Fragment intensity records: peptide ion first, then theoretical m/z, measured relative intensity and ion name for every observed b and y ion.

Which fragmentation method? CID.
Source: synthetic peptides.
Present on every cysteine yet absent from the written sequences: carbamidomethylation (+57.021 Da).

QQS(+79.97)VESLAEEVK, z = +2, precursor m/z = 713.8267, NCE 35
- 246.181 | 70 y(2)
- 257.124 | 60 b(2)
- 344.697 | 20 y(6)++
- 375.224 | 130 y(3)
- 388.213 | 20 y(7)++
- 424.123 | 40 b(3)
- 452.735 | 60 y(8)++
- 502.269 | 10 y(9)++
- 504.266 | 390 y(4)
- 575.304 | 699 y(5)
- 585.768 | 190 y(10)++
- 649.797 | 150 y(11)++
- 652.234 | 150 b(5)
- 688.388 | 260 y(6)
- 739.266 | 20 b(6)
- 775.420 | 669 y(7)
- 852.350 | 30 b(7)
- 904.462 | 999 y(8)
- 923.387 | 30 b(8)
- 1003.531 | 90 y(9)
- 1052.430 | 40 b(9)
- 1170.529 | 110 y(10)
- 1181.472 | 40 b(10)
- 1280.541 | 20 b(11)
- 1298.588 | 20 y(11)

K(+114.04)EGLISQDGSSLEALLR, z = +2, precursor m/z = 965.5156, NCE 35
- 288.203 | 20 y(2)
- 372.188 | 80 b(2)
- 401.287 | 50 y(3)
- 429.209 | 30 b(3)
- 472.324 | 110 y(4)
- 473.272 | 20 y(9)++
- 542.293 | 130 b(4)
- 601.367 | 100 y(5)
- 638.331 | 20 y(12)++
- 655.377 | 330 b(5)
- 714.451 | 60 y(6)
- 729.857 | 20 b(13)++
- 742.409 | 70 b(6)
- 779.925 | 10 y(15)++
- 801.483 | 120 y(7)
- 870.468 | 90 b(7)
- 888.515 | 60 y(8)
- 945.536 | 370 y(9)
- 985.495 | 120 b(8)
- 1042.516 | 40 b(9)
- 1060.563 | 280 y(10)
- 1129.548 | 40 b(10)
- 1188.622 | 160 y(11)
- 1216.580 | 20 b(11)
- 1275.654 | 999 y(12)
- 1329.664 | 40 b(12)
- 1388.738 | 320 y(13)
- 1458.707 | 60 b(13)
- 1501.822 | 40 y(14)
- 1529.744 | 30 b(14)
- 1558.844 | 270 y(15)
- 1642.828 | 40 b(15)
- 1687.886 | 20 y(16)
- 1755.912 | 50 b(16)

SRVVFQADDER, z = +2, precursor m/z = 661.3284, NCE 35
- 244.140 | 20 b(2)
- 304.162 | 579 y(2)
- 343.209 | 10 b(3)
- 419.188 | 110 y(3)
- 442.277 | 10 b(4)
- 452.238 | 10 b(8)++
- 534.215 | 20 y(4)
- 574.273 | 20 b(10)++
- 589.346 | 50 b(5)
- 605.253 | 50 y(5)
- 617.812 | 190 y(10)++
- 717.404 | 40 b(6)
- 733.311 | 30 y(6)
- 788.441 | 20 b(7)
- 880.380 | 50 y(7)
- 903.468 | 240 b(8)
- 979.448 | 50 y(8)
- 1018.495 | 999 b(9)
- 1078.516 | 70 y(9)
- 1147.538 | 70 b(10)

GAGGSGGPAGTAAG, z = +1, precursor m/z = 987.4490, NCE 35
- 544.273 | 606 y(7)
- 601.294 | 178 y(8)
- 612.274 | 214 b(9)
- 658.315 | 464 y(9)
- 669.295 | 143 b(10)
- 745.348 | 214 y(10)
- 770.343 | 214 b(11)
- 802.369 | 71 y(11)
- 841.380 | 500 b(12)
- 859.390 | 856 y(12)
- 912.417 | 999 b(13)
- 930.428 | 71 y(13)

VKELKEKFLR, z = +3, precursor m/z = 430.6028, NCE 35
- 175.119 | 20 y(1)
- 228.171 | 50 b(2)
- 282.187 | 20 y(4)++
- 288.203 | 20 y(2)
- 346.708 | 10 y(5)++
- 357.213 | 30 b(3)
- 410.756 | 80 y(6)++
- 435.271 | 80 y(3)
- 467.298 | 210 y(7)++
- 531.819 | 999 y(8)++
- 563.366 | 50 y(4)
- 595.866 | 599 y(9)++
- 598.392 | 10 b(5)
- 692.409 | 50 y(5)